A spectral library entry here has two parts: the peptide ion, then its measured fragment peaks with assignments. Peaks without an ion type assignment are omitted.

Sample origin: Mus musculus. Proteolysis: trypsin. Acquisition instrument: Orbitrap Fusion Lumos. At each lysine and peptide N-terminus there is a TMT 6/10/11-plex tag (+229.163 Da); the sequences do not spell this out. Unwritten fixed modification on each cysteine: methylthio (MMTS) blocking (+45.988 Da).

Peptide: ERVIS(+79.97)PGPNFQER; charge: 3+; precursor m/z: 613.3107
120.081 / 18 <imm F>
158.092 / 14 <y1-NH3>
175.119 / 63 <y1>
230.170 / 43 <cleaved tag>
258.161 / 108 <b2²⁺>
307.695 / 36 <b3²⁺>
359.213 / 14 <b1>
364.237 / 56 <b4²⁺>
366.177 / 26 <internal PGPN>
395.696 / 24 <y6²⁺>
398.748 / 545 <b5-H3PO4²⁺>
447.274 / 19 <b6-H3PO4²⁺>
472.733 / 19 <y8²⁺>
475.785 / 49 <b7-H3PO4²⁺>
498.287 / 25 <b2-NH3>
524.773 / 14 <b7²⁺>
579.289 / 26 <y4>
580.651 / 999 <precursor-H3PO4³⁺>
581.331 / 44 <b9-H3PO4²⁺>
597.356 / 46 <b3-NH3>
654.867 / 27 <b10-H3PO4²⁺>
693.331 / 26 <y5>
718.896 / 27 <b11-H3PO4²⁺>
783.415 / 34 <b12-H3PO4²⁺>
790.384 / 97 <y6>
796.488 / 35 <b5-H3PO4>
847.405 / 77 <y7>
927.433 / 19 <y8-NH3>
944.458 / 334 <y8>
1013.479 / 21 <y9-H3PO4>
Probability correct: 99%